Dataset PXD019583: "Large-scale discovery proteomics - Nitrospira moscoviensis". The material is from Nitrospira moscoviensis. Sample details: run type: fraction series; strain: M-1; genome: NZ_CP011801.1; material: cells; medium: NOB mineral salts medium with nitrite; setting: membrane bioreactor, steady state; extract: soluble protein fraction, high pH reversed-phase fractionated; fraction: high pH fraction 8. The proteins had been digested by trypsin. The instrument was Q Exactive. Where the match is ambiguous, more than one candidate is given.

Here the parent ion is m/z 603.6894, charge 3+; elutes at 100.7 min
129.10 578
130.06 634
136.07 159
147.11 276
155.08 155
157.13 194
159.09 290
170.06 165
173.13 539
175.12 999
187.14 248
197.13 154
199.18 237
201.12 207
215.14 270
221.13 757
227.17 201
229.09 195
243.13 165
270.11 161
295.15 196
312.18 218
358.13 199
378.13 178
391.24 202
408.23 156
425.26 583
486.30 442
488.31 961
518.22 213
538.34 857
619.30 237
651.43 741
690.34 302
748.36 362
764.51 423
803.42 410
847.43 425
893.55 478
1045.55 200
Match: ALKDFDILELLIIHR
Reliability: 0.99
Other candidates: none found
Mods: none; Formula: C85H141N21O22; Monoisotopic mass: 1808.0560 Da; Intensity explained: 47%; Cleavages seen: 9 of 14; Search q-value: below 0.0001; Measured neutral mass: 1808.046 Da
Annotation: 175.12 -> y1 | 312.18 -> y2 | 425.26 -> y3 | 538.34 -> y4 | 651.43 -> y5 | 764.51 -> y6 | 893.55 -> y7 | 690.34 -> b6 | 803.42 -> b7 | 1045.55 -> b9 | 295.15 -> y2-NH3 | 408.23 -> y3-NH3 | 157.13 -> a2 | 199.18 -> internal-IL-CO | 215.14 -> internal-LE-CO | 227.17 -> internal-IL | 243.13 -> internal-LE | 378.13 -> internal-DFD